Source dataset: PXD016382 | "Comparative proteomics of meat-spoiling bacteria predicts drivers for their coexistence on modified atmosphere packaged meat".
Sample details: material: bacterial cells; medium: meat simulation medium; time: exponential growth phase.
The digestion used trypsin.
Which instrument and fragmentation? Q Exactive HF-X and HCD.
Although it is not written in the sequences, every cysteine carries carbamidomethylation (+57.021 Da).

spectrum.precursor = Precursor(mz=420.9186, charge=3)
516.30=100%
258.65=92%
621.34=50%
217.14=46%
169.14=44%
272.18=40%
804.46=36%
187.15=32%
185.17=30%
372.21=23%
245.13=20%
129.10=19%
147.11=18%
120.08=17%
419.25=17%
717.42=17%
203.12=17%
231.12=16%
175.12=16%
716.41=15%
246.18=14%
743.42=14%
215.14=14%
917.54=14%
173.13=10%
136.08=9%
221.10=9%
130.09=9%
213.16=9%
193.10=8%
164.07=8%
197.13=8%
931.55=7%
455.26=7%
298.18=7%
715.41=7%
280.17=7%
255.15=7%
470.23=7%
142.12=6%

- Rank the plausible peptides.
  LMVISEELAKK
How sure: 99%

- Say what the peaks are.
  a2 = 217.14, y7 = 804.46, b2 = 245.13, y1-H2O = 129.10, y1 = 147.11, y6 = 717.42, y8 = 917.54, y1-NH3 = 130.09

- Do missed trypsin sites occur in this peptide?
  The peptide has 1, after K10.

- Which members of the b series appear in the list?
  b2.

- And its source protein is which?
  Nucleoside diphosphate kinase (ndk, A0A2X0RLA0, Brochothrix thermosphacta), residues 37 to 47.

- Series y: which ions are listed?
  y1, y6, y7 and y8.